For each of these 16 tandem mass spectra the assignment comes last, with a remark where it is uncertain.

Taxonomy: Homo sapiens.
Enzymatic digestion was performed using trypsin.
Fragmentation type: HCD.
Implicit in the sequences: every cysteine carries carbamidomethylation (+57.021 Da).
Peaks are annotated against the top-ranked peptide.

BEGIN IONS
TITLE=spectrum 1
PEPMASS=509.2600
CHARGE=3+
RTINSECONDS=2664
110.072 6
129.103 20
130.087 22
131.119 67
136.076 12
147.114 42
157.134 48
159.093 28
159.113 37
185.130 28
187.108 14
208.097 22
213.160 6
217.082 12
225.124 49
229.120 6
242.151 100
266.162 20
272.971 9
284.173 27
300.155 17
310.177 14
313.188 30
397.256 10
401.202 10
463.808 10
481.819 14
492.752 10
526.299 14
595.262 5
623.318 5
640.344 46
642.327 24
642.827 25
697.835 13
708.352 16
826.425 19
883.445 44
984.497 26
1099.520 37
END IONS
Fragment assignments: 110.072 -> immonium H; 129.103 -> y1-H2O+; 130.087 -> y1-NH3+; 147.114 -> y1+; 157.134 -> internal AL-CO; 159.093 -> immonium W; 185.130 -> internal AL; 217.082 -> internal DT; 225.124 -> b2-NH3+; 229.120 -> internal LD; 242.151 -> b2+; 266.162 -> y2-H2O+; 284.173 -> y2+; 300.155 -> internal ALD; 313.188 -> b3+; 397.256 -> y3+; 401.202 -> internal ALDT; 492.752 -> y8++; 526.299 -> y4+; 623.318 -> y5-NH3+; 640.344 -> y5+; 642.327 -> y11++; 642.827 -> y11++ iso1; 697.835 -> y12-NH3++; 826.425 -> y6+; 883.445 -> y7+; 984.497 -> y8+; 1099.520 -> y9+
Sequences that fit:
1. LQALDTGWNELHK as its M+1 isotope (90%)
Protein match: Spectrin beta chain, non-erythrocytic 1 (SPTBN1, Q01082)
Order not shown by the fragments: L1-Q2

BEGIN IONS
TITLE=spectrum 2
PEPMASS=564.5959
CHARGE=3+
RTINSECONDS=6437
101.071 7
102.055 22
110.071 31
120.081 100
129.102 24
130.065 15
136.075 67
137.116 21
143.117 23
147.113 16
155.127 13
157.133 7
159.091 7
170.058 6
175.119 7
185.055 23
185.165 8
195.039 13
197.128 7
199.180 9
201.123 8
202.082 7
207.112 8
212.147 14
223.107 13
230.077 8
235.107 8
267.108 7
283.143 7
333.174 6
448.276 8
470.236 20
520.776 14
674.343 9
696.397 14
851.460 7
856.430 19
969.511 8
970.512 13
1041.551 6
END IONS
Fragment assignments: 102.055 -> immonium E; 110.071 -> immonium H; 129.102 -> y1-H2O+; 136.075 -> immonium Y; 147.113 -> y1+; 202.082 -> a2+; 230.077 -> b2+; 333.174 -> y3+; 470.236 -> y4+; 520.776 -> y9++; 674.343 -> y12++; 696.397 -> y6+; 856.430 -> y7+; 969.511 -> y8+
Sequences that fit:
1. DNN(+0.98)GSYALCLLHEGK (95%)
Error: +2.2 ppm
Protein match: Tyrosine-protein kinase SYK (SYK, P43405)
Order not shown by the fragments: D1-N2, G4-Y6, E13-G14

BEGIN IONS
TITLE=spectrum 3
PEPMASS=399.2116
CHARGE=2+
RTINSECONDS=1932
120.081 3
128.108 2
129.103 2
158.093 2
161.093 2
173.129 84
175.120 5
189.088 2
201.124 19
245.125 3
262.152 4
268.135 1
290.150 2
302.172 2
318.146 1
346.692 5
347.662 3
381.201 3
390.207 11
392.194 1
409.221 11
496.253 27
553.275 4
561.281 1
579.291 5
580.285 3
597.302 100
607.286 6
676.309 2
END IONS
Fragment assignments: 120.081 -> immonium F; 158.093 -> y1-NH3+; 161.093 -> internal TS-CO; 173.129 -> a2+; 175.120 -> y1+; 189.088 -> internal TS; 201.124 -> b2+; 245.125 -> y2-NH3+; 262.152 -> y2+; 290.150 -> y5-H2O++; 302.172 -> b3+; 346.692 -> y6-H2O++; 390.207 -> parent-H2O++; 392.194 -> y3-NH3+; 409.221 -> y3+; 496.253 -> y4+; 579.291 -> y5-H2O+; 597.302 -> y5+
Sequences that fit:
1. SLTSFSR (99%)
Error: +0.9 ppm
Protein match: Succinate receptor 1 (SUCNR1, Q9BXA5)
Order not shown by the fragments: S1-L2

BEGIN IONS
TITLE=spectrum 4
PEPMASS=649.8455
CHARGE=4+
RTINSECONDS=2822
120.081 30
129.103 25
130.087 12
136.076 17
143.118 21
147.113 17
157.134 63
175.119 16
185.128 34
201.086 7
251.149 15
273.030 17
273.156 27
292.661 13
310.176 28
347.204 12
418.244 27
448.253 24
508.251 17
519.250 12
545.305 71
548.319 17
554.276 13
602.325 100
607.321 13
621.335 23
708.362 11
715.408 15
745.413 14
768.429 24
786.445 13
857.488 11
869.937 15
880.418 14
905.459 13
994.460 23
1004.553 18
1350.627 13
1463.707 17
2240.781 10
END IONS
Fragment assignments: 120.081 -> immonium F; 157.134 -> internal AI-CO; 175.119 -> y1+; 185.128 -> internal AI; 251.149 -> b2+; 273.156 -> y5++; 292.661 -> y6-H2O++; 347.204 -> y3+; 418.244 -> internal KFAA; 448.253 -> y4+; 508.251 -> b4+; 545.305 -> y5+; 554.276 -> b10++; 602.325 -> y6+; 621.335 -> b5+; 708.362 -> b6+; 715.408 -> y7+; 768.429 -> y8-H2O+; 786.445 -> y8+; 857.488 -> y9+; 869.937 -> b15++; 880.418 -> b8+; 905.459 -> b16++; 994.460 -> b9+; 1004.553 -> y10+; 1350.627 -> b12+; 1463.707 -> b13+
Sequences that fit:
1. HIQELSGDNIDQIKFAAIGPTTAR as its M+1 isotope (90%)
Protein match: Uroporphyrinogen-III synthase (Mgu, P10746)
Order not shown by the fragments: H1-I2, Q3-E4, G7-D8, D11-Q12, T22-A23

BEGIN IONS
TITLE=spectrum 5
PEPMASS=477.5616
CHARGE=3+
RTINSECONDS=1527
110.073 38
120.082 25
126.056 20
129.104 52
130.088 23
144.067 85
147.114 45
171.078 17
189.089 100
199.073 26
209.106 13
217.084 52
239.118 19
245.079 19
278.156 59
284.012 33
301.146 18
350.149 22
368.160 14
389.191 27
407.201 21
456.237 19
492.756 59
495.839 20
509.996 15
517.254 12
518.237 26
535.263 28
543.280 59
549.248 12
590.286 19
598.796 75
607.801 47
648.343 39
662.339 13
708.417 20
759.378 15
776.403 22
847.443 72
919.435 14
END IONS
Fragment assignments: 110.073 -> immonium H; 129.104 -> y1-H2O+; 130.088 -> y1-NH3+; 147.114 -> y1+; 189.089 -> a2+; 199.073 -> b2-H2O+; 209.106 -> internal HA; 217.084 -> b2+; 239.118 -> internal TH; 278.156 -> y2+; 350.149 -> internal ETH-H2O; 368.160 -> internal ETH; 389.191 -> y3-H2O+; 407.201 -> y3+; 492.756 -> y8++; 517.254 -> y4-H2O+; 518.237 -> y4-NH3+; 535.263 -> y4+; 543.280 -> y9++; 598.796 -> y10-H2O++; 607.801 -> y10++; 648.343 -> y5+; 759.378 -> y6-NH3+; 776.403 -> y6+; 847.443 -> y7+
Sequences that fit:
1. DTETHAQLQEMK (99%)
Error: +8.5 ppm
Protein match: Coiled-coil domain-containing protein 136 (CCDC136, Q96JN2)
Order not shown by the fragments: D1-T2

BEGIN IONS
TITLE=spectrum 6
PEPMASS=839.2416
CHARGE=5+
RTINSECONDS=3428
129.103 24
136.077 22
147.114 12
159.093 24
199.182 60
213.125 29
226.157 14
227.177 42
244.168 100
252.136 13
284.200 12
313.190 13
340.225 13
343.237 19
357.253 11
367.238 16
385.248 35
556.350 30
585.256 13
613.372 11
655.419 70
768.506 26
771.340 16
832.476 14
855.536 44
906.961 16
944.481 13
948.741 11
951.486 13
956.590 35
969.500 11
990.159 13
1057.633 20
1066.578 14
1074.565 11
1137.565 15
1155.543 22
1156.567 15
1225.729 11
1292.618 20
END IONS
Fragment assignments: 129.103 -> y1-H2O+; 136.077 -> immonium Y; 147.114 -> y1+; 159.093 -> immonium W; 199.182 -> a2+; 226.157 -> y2-H2O+; 227.177 -> b2+; 244.168 -> y2+; 284.200 -> b3+; 313.190 -> internal VNV; 343.237 -> y3+; 357.253 -> a4+; 367.238 -> b4-H2O+; 385.248 -> b4+; 556.350 -> y5+; 585.256 -> internal PTEEQ; 613.372 -> y12++; 655.419 -> y6+; 768.506 -> y7+; 771.340 -> internal PTEEQW; 855.536 -> y8+; 951.486 -> b9-H2O+; 956.590 -> y9+; 969.500 -> b9+; 1057.633 -> y10+; 1137.565 -> b10-H2O+; 1225.729 -> y12+
Sequences that fit:
1. LLGTPTEEQWPSMTKLPDYKPYPMYPATTSLVNVVPK (90%)
Error: +9.6 ppm
Protein match: Cyclin-dependent kinase 5 (CDK5, Q00535)
Order not shown by the fragments: P5-Q9, W10-Y25, P26-A27, N33-V34

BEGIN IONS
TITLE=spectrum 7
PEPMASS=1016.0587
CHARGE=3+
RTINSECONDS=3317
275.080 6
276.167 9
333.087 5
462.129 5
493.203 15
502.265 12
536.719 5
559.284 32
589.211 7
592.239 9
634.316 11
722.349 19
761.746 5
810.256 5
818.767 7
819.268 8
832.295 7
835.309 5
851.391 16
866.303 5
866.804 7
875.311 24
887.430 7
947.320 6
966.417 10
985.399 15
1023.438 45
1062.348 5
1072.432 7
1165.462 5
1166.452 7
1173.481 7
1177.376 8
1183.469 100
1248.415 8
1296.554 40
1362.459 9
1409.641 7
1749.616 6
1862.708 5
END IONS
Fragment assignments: 275.080 -> internal NC; 276.167 -> y2+; 333.087 -> internal CGD; 462.129 -> internal CGDE; 502.265 -> y4+; 559.284 -> y5+; 589.211 -> b5+; 592.239 -> y10++; 722.349 -> y6+; 761.746 -> b14++; 810.256 -> b15-NH3++; 818.767 -> b15++; 819.268 -> b15++ iso1; 832.295 -> b8+; 851.391 -> y7+; 866.303 -> b16-H2O++; 866.804 -> b16-NH3++; 875.311 -> b16++; 947.320 -> b9+; 966.417 -> y8+; 1023.438 -> y9+; 1062.348 -> b10+; 1165.462 -> y10-H2O+; 1166.452 -> y10-NH3+; 1177.376 -> b11+; 1183.469 -> y10+; 1248.415 -> b12+; 1296.554 -> y11+; 1362.459 -> b13+; 1409.641 -> y12+; 1749.616 -> b16+; 1862.708 -> b17+
Sequences that fit:
1. DKDDDGGEDDDANCNLICGDEYGPETR as its M+1 isotope (90%)
Protein match: ATP-dependent RNA helicase A (DHX9, Q08211)
Order not shown by the fragments: D1-D5, G6-E8, P24-E25, T26-R27

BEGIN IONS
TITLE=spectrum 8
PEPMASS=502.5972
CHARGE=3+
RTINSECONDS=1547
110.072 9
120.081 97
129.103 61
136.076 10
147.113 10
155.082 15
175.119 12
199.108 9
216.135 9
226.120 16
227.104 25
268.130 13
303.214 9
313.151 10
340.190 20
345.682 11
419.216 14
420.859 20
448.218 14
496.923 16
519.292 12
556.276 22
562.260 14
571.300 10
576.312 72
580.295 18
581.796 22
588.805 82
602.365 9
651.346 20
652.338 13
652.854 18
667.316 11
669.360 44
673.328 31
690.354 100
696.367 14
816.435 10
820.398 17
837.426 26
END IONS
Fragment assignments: 120.081 -> immonium F; 129.103 -> y1-H2O+; 147.113 -> y1+; 199.108 -> internal PE-CO; 216.135 -> internal SK; 227.104 -> internal PE; 303.214 -> y2+; 313.151 -> b3-NH3+; 340.190 -> internal PEL; 345.682 -> y6++; 419.216 -> y7++; 496.923 -> parent-NH3+++; 519.292 -> y4+; 556.276 -> b5+; 576.312 -> y5+; 580.295 -> y10-NH3++; 588.805 -> y10++; 651.346 -> b6-H2O+; 652.338 -> b6-NH3+; 652.854 -> y11++; 669.360 -> b6+; 673.328 -> y6-NH3+; 690.354 -> y6+; 696.367 -> y12++; 816.435 -> b7+; 820.398 -> y7-NH3+; 837.426 -> y7+
Sequences that fit:
1. NSKPELFNGSERK (99%)
Error: +4.2 ppm
Protein match: POU domain, class 4, transcription factor 3 (POU4F3, Q15319)
Order not shown by the fragments: P4-E5, S10-E11

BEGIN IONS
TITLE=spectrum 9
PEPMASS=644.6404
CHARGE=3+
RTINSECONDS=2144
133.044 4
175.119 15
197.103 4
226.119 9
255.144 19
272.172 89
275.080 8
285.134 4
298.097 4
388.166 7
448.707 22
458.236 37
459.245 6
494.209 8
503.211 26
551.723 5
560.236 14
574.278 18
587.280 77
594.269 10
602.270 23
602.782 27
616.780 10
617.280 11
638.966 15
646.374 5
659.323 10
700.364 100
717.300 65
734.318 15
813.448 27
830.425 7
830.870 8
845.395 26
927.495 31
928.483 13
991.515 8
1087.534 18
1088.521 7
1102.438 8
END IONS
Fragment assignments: 133.044 -> immonium C(cam); 175.119 -> y1+; 197.103 -> b2-NH3+; 255.144 -> y2-NH3+; 272.172 -> y2+; 275.080 -> internal CN; 388.166 -> internal CNL; 458.236 -> y4+; 494.209 -> b8-H2O++; 551.723 -> b9-NH3++; 560.236 -> b9++; 574.278 -> a5+; 587.280 -> y5+; 602.270 -> b5+; 616.780 -> b10++; 617.280 -> b10++ iso1; 638.966 -> parent-NH3+++; 700.364 -> y6+; 717.300 -> b6+; 813.448 -> y7+; 830.870 -> b14++; 845.395 -> b7+; 927.495 -> y8+; 1102.438 -> b9-NH3+
Sequences that fit:
1. GRECVDKCNLLEGEPR (99%)
Error: +0.2 ppm
Protein match: Epidermal growth factor receptor (EGFR, P00533)
Order not shown by the fragments: G1-V5, G13-E14

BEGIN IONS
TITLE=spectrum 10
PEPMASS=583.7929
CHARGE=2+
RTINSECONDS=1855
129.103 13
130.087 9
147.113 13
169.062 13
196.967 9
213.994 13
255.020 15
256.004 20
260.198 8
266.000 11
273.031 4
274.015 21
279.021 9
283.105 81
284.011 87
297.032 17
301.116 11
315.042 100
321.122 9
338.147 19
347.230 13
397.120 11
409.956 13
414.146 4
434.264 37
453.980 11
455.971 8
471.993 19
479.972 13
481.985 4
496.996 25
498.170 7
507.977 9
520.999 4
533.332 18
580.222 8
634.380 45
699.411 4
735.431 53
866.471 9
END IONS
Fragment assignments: 129.103 -> y1-H2O+; 130.087 -> y1-NH3+; 147.113 -> y1+; 169.062 -> b2-H2O+; 260.198 -> y2+; 283.105 -> b3-H2O+; 301.116 -> b3+; 347.230 -> y3+; 414.146 -> b4-H2O+; 434.264 -> y4+; 533.332 -> y5+; 634.380 -> y6+; 735.431 -> y7+; 866.471 -> y8+
Sequences that fit:
1. EGNMTTVSSLK (99%)
Error: +5.4 ppm
Protein match: Tetratricopeptide repeat protein 21A (TTC21A, Q8NDW8)
Order not shown by the fragments: E1-N3

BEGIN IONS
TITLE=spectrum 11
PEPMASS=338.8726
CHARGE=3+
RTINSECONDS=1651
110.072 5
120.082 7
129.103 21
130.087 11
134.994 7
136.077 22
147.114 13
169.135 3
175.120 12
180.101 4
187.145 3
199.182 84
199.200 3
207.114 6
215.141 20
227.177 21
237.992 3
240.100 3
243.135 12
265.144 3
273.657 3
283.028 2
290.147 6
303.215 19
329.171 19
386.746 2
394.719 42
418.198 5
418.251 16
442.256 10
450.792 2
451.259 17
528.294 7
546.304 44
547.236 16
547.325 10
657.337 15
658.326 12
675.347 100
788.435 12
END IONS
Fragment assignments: 129.103 -> y1-H2O+; 130.087 -> y1-NH3+; 147.114 -> y1+; 199.182 -> a2+; 215.141 -> internal IE-CO; 227.177 -> b2+; 243.135 -> internal IE; 265.144 -> y4-NH3++; 273.657 -> y4++; 303.215 -> y2+; 329.171 -> y5-H2O++; 394.719 -> y6++; 442.256 -> y7-H2O++; 451.259 -> y7++; 528.294 -> y4-H2O+; 546.304 -> y4+; 657.337 -> y5-H2O+; 658.326 -> y5-NH3+; 675.347 -> y5+; 788.435 -> y6+
Sequences that fit:
1. ILIEQN(+0.98)RK (80%)
2. ILIEENRK (15%)

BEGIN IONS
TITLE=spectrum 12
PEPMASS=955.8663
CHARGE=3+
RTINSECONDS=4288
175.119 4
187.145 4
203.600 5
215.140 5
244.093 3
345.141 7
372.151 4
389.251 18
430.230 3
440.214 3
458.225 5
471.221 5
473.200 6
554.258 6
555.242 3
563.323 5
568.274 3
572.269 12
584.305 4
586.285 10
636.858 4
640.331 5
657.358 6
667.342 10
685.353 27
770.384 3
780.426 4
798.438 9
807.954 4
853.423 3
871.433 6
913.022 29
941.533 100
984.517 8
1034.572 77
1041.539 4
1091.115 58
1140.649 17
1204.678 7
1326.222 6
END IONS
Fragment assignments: 175.119 -> y1+; 187.145 -> a2+; 215.140 -> b2+; 244.093 -> internal GGE; 345.141 -> internal TGGE; 372.151 -> internal GGEQ; 389.251 -> y3+; 430.230 -> a5+; 440.214 -> b5-H2O+; 458.225 -> b5+; 563.323 -> y10++; 568.274 -> b6-H2O+; 586.285 -> b6+; 636.858 -> y11++; 657.358 -> a7+; 667.342 -> b7-H2O+; 685.353 -> b7+; 780.426 -> b8-H2O+; 798.438 -> b8+; 807.954 -> y14++; 913.022 -> y16++; 941.533 -> y17++; 984.517 -> b9+; 1034.572 -> y18++; 1041.539 -> b10+; 1091.115 -> y19++; 1140.649 -> y20++; 1204.678 -> y21++; 1326.222 -> y24++
Sequences that fit:
1. ITGGEQVLWGPITQIFPTVRPADLTR (90%)
Error: +7.7 ppm
Protein match: Melanoma-associated antigen 11 (MAGEA11, P43364)
Order not shown by the fragments: I1-T2, G3-E5, P11-I12, T13-I15, P17-D23, L24-T25

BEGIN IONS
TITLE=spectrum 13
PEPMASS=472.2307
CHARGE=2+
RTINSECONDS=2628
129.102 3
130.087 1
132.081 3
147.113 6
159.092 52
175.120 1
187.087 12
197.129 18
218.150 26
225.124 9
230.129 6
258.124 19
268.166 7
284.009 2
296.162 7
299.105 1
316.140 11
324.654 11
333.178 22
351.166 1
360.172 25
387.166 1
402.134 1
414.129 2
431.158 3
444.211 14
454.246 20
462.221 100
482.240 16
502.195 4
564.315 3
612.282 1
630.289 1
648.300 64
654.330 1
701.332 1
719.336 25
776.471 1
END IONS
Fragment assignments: 129.102 -> y1-H2O+; 130.087 -> y1-NH3+; 147.113 -> y1+; 159.092 -> immonium W; 197.129 -> a2+; 218.150 -> y2+; 225.124 -> b2+; 230.129 -> internal AW-CO; 258.124 -> internal AW; 268.166 -> a3+; 296.162 -> b3+; 316.140 -> y5-NH3++; 324.654 -> y5++; 333.178 -> y3+; 351.166 -> y6-H2O++; 360.172 -> y6++; 387.166 -> internal AWE; 431.158 -> internal WED; 444.211 -> y4-H2O+; 454.246 -> a4+; 462.221 -> y4+; 482.240 -> b4+; 502.195 -> internal AWED; 630.289 -> y5-H2O+; 648.300 -> y5+; 701.332 -> y6-H2O+; 719.336 -> y6+
Sequences that fit:
1. (-17.03)-QLAWEDAK (99%)
Error: +2.3 ppm
Protein match: La-related protein 1B (LARP1B, Q659C4)
Order not shown by the fragments: Q1-L2

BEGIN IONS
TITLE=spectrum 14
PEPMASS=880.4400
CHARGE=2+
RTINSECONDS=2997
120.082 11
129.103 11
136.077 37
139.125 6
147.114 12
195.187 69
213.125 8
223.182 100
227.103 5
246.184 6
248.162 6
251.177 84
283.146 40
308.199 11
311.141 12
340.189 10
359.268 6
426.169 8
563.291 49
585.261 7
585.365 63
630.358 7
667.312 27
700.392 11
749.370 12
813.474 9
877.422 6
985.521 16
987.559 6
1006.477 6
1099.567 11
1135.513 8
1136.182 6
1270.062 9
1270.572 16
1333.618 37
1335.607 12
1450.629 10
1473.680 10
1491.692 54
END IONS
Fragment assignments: 129.103 -> y1-H2O+; 147.114 -> y1+; 248.162 -> y2+; 251.177 -> b2-H2O+; 308.199 -> b3-H2O+; 563.291 -> y5+; 667.312 -> y11++; 749.370 -> y6+; 877.422 -> y7+; 1006.477 -> y8+; 1135.513 -> y9+; 1333.618 -> y11+; 1473.680 -> y13-H2O+; 1491.692 -> y13+
Sequences that fit:
1. (+42.01)-LLGTPTEEQWPSMTK (99%)
Error: +8.9 ppm
Protein match: Cyclin-dependent kinase 5 (CDK5, Q00535)
Order not shown by the fragments: L1-L2, G3-T4, P5-T6, P11-M13

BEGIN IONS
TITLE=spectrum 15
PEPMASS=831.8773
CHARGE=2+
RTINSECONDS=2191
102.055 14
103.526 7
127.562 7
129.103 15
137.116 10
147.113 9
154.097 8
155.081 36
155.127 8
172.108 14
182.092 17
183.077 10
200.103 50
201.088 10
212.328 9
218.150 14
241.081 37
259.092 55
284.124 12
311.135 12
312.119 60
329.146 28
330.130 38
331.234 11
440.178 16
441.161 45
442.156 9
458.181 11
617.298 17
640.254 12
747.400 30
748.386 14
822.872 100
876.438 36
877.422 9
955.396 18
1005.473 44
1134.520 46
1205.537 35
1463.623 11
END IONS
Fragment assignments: 102.055 -> immonium E; 129.103 -> y1-H2O+; 147.113 -> y1+; 172.108 -> a2+; 182.092 -> b2-H2O+; 183.077 -> b2-NH3+; 200.103 -> b2+; 201.088 -> internal AE; 218.150 -> y2+; 241.081 -> internal EE-H2O; 259.092 -> internal EE; 311.135 -> b3-H2O+; 312.119 -> b3-NH3+; 329.146 -> b3+; 330.130 -> internal AEE; 331.234 -> y3+; 440.178 -> b4-H2O+; 441.161 -> b4-NH3+; 458.181 -> b4+; 640.254 -> b6-H2O+; 747.400 -> y7+; 822.872 -> parent-H2O++; 876.438 -> y8+; 1005.473 -> y9+; 1134.520 -> y10+; 1463.623 -> y13+
Sequences that fit:
1. QAEEAEEQ(+0.98)SNTNLAK (45%)
2. QAEEAEEQSNTN(+0.98)LAK (30%)
3. QAEEAEEQSN(+0.98)TNLAK (25%)
Protein match: Myosin-2 (MYH2, Q9UKX2)

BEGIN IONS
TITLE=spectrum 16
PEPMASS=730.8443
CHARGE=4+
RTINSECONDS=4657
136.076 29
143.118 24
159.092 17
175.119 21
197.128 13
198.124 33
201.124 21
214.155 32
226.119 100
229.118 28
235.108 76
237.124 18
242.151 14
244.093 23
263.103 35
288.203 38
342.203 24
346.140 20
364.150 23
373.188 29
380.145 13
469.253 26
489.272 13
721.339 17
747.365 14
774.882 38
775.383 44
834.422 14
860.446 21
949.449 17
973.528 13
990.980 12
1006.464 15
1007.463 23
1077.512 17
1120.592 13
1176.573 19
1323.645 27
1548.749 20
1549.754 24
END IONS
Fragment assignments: 136.076 -> immonium Y; 235.108 -> a2+; 263.103 -> b2+; 346.140 -> b3-H2O+; 364.150 -> b3+; 373.188 -> internal PQF; 380.145 -> internal TYD; 469.253 -> y4+; 721.339 -> y6+; 774.882 -> y13++; 775.383 -> y13++ iso1; 834.422 -> y7+; 949.449 -> y8+; 990.980 -> y17++; 1077.512 -> y9+; 1176.573 -> y10+; 1323.645 -> y11+; 1548.749 -> y13+; 1549.754 -> y13+ iso1
Sequences that fit:
1. DFTYDQVAFN(+0.98)GLPQFVQDLHDHGQK (85%)
Error: +0.6 ppm
Protein match: Sucrase-isomaltase, intestinal (SI, P14410)
Order not shown by the fragments: D1-F2, Y4-A8, F9-L12, P13-Q14, H20-D21, H22-K25